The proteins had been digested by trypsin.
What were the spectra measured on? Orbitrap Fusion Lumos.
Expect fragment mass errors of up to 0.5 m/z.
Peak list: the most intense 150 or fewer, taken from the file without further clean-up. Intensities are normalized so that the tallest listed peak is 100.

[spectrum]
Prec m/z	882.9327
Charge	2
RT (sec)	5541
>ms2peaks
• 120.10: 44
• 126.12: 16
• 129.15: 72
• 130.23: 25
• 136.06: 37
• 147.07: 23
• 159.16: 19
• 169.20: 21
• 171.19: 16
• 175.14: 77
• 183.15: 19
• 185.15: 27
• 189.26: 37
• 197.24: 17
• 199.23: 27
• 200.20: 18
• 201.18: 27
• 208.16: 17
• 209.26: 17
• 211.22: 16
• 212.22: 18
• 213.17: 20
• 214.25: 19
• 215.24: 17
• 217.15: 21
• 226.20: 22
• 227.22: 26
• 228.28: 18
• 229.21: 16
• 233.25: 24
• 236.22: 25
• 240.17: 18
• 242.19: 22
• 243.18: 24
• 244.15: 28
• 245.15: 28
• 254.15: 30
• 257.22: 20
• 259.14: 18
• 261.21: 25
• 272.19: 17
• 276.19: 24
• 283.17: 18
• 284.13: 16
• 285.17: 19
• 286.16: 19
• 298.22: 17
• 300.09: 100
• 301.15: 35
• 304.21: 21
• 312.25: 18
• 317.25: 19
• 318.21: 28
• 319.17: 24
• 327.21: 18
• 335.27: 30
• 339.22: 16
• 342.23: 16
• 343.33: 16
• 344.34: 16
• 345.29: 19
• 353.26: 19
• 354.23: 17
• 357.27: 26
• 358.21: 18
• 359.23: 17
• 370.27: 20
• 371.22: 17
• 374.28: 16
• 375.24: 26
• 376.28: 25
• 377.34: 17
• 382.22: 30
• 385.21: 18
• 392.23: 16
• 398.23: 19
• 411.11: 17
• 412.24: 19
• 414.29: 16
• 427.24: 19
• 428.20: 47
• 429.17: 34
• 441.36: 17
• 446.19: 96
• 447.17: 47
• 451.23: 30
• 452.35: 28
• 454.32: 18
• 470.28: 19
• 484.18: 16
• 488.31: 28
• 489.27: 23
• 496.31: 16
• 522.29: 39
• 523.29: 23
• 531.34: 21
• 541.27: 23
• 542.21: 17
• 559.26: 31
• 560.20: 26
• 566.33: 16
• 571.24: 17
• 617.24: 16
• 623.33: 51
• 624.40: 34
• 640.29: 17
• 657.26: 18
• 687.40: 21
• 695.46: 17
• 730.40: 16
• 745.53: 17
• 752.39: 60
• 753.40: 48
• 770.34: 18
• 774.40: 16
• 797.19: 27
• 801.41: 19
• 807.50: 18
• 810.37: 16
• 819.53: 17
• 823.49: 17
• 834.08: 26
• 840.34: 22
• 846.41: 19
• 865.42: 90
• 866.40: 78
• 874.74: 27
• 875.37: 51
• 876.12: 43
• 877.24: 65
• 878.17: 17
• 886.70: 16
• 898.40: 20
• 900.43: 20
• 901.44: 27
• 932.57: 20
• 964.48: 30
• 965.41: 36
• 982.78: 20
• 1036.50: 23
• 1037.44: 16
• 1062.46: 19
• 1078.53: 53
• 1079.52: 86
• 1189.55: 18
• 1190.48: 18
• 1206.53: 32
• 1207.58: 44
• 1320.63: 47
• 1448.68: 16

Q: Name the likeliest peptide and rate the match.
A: (ac)-M(ox)QQLQNVIETAFER (0.99)

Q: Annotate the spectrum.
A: 175.14: y1, 304.21: y2, 451.23: y3, 522.29: y4, 623.33: y5, 752.39: y6, 865.42: y7, 964.48: y8, 1078.53: y9, 1206.53: y10, 318.21: b2, 446.19: b3, 559.26: b4, 687.40: b5, 801.41: b6, 900.43: b7, 300.09: b2-H2O, 428.20: b3-H2O, 541.27: b4-H2O, 120.10: immonium F

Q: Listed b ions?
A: b2, b3, b4, b5, b6 and b7.